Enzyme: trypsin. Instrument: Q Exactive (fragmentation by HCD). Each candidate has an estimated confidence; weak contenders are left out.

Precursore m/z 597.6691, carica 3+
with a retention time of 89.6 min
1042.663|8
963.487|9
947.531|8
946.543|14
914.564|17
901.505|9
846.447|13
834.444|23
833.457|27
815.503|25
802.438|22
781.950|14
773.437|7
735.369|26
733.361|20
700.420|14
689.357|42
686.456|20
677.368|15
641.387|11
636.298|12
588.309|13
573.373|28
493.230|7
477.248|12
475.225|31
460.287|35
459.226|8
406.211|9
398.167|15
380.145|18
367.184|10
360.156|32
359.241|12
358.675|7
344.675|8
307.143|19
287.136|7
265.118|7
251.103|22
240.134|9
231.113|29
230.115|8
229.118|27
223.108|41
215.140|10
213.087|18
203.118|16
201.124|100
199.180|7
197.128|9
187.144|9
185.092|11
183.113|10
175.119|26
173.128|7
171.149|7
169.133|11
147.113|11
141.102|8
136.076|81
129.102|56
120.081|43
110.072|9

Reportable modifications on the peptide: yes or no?
No reportable modification.

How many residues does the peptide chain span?
Peptide length = 15 residues.

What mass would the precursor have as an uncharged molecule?
With 1.00728 as the proton mass, (m/z − 1.00728) × 3 = 1789.985 Da.

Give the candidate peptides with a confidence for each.
DLYTQQKVEILTALR
Confidence: very strong

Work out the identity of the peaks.
136.076 [imm(Y)], 175.119 [y1], 201.124 [a2], 229.118 [b2], 359.241 [y3], 460.287 [y4], 493.230 [b4], 573.373 [y5], 641.387 [y11-NH3++], 686.456 [y6], 700.420 [y12++], 773.437 [y13-NH3++], 781.950 [y13++], 815.503 [y7], 914.564 [y8], 1042.663 [y9]

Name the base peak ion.
m/z 201.124 is assigned as a2, that is, the first 2 residues (DL), charge 1+, minus CO.